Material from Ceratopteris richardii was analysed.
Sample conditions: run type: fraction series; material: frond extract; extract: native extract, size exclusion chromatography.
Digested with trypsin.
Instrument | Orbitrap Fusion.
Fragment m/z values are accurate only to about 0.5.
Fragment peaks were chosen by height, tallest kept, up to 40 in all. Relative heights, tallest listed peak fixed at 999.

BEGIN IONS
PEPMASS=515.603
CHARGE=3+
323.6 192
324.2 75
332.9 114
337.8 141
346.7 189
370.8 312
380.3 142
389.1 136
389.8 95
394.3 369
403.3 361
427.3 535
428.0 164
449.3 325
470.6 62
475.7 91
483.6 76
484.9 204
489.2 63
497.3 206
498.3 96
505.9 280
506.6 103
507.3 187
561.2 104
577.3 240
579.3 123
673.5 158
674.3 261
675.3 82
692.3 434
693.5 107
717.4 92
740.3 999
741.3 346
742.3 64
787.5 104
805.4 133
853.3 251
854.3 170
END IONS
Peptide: EQHALIIYDDLSK
ID confidence: 90%
Mods: none; Chemical formula: C69H109N17O23; Calculated mass: 1543.7882 Da; Bond coverage: 4 of 12; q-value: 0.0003; Order not shown by the fragments: E1-L5, D9-K13
Annotated peaks:
b6-H2O 2+ 337.8
b6 2+ 346.7
y6 2+ 370.8
b7-H2O 2+ 394.3
b7 2+ 403.3
y7 2+ 427.3
y8 2+ 483.6
b8 2+ 484.9
b5-H2O 561.2
y5 577.3
b5 579.3
b6-H2O 674.3
b6-H2O isotope 675.3
b6 692.3
b6 isotope 693.5
y6 740.3
y6 isotope 741.3
b7 805.4
y7 853.3
y7 isotope 854.3